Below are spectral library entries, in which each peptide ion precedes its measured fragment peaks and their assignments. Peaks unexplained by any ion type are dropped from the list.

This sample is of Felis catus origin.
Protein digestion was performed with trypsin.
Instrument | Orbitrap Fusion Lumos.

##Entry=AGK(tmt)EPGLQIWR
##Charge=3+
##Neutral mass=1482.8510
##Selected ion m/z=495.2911
"102.055","18" [immonium E]  "158.092","13" [y1-NH3+]  "175.118","37" [y1+]  "230.170","81" [cleaved tag]  "344.171","11" [y2-NH3+]  "361.198","19" [y2+]
"396.224","13" [PGLQ internal]  "435.253","26" [y7++]  "458.329","14" [a3+]  "474.282","24" [y3+]  "486.324","60" [b3+]  "544.328","21" [GK(tmt)E internal]
"585.312","12" [y4-NH3+]  "587.371","30" [a4+]  "602.340","42" [y4+]  "615.365","43" [b4+]  "715.425","21" [y5+]  "772.446","75" [y6+]
"869.498","100" [y7+]
Conf.: near certain, 99%